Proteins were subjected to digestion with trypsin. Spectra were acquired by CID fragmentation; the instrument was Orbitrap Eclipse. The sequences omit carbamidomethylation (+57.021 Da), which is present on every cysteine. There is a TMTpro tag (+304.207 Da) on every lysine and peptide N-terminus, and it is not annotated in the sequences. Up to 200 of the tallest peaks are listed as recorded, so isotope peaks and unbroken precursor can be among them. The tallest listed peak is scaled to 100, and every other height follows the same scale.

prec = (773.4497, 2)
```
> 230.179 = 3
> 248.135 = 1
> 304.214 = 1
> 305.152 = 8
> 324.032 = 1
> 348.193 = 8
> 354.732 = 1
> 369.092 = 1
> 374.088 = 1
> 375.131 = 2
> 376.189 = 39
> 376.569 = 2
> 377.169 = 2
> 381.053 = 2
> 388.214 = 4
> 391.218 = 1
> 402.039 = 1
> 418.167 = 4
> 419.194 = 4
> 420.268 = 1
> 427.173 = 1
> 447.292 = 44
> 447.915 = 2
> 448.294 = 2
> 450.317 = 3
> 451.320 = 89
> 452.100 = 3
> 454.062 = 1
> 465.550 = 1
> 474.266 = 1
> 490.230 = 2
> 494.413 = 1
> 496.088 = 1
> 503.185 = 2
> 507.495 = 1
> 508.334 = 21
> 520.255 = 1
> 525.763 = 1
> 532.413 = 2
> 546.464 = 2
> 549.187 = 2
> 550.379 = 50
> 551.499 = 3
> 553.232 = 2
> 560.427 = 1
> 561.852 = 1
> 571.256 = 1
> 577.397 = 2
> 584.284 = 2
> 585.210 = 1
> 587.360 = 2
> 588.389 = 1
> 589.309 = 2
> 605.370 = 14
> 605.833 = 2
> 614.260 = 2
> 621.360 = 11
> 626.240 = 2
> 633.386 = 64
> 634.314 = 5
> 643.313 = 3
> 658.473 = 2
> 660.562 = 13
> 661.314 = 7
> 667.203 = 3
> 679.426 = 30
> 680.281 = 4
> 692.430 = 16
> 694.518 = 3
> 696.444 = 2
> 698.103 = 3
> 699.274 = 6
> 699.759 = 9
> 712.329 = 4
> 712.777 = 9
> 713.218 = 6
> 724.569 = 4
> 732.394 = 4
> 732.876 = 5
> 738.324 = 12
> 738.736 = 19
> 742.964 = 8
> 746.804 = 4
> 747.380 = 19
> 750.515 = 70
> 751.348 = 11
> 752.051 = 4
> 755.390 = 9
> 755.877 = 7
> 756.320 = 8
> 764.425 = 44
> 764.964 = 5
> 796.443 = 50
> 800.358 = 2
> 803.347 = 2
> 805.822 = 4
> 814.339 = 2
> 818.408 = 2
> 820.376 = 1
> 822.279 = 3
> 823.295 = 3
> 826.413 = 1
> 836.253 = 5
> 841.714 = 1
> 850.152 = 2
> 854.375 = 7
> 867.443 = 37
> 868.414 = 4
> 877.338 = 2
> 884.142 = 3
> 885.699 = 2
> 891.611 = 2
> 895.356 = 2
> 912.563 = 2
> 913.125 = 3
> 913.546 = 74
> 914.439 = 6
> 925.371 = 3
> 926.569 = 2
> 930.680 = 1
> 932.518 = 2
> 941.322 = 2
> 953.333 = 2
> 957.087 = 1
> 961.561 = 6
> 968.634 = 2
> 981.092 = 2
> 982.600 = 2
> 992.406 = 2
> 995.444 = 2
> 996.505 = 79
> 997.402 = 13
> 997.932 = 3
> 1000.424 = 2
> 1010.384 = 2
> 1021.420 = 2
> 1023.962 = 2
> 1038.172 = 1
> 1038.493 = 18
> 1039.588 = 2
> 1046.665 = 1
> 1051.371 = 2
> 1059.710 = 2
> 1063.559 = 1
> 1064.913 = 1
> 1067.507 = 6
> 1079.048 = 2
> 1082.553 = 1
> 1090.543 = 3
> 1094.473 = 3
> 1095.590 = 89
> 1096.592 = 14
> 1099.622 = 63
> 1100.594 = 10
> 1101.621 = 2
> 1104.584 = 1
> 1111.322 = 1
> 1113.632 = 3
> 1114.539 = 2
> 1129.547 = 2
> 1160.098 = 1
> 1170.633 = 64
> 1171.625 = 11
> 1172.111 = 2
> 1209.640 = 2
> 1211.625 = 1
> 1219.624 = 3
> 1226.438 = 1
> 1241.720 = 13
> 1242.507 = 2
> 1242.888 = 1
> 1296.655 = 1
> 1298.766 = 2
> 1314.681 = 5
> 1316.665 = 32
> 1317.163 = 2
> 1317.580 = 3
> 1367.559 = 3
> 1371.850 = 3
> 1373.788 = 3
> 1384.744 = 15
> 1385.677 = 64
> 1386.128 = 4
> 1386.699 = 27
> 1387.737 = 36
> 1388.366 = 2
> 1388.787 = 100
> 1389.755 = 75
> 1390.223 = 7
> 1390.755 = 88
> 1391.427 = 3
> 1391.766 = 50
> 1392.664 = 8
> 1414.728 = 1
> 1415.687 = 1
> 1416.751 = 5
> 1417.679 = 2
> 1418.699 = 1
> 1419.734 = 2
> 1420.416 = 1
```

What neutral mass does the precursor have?
The expression (m/z − 1.00728) × 2 evaluates to 1544.885 Da.

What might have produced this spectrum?
AAWYAEVK (near certain, 99%)

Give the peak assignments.
b2 = 447.292; b2 isotope = 448.294; y1 = 451.320; y2 = 550.379; a3 = 605.370; b3 = 633.386; y3 = 679.426; parent-H2O++ = 764.425; parent-NH3++ = 764.964; b4 = 796.443; b5 = 867.443; y5 = 913.546; b6 = 996.505; y6-NH3 = 1082.553; b7 = 1095.590; b7 isotope = 1096.592; y6 = 1099.622; y7 = 1170.633; y7 isotope = 1171.625

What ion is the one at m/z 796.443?
m/z 796.443 represents b4, namely the first 4 residues (AAWY), charge 1+.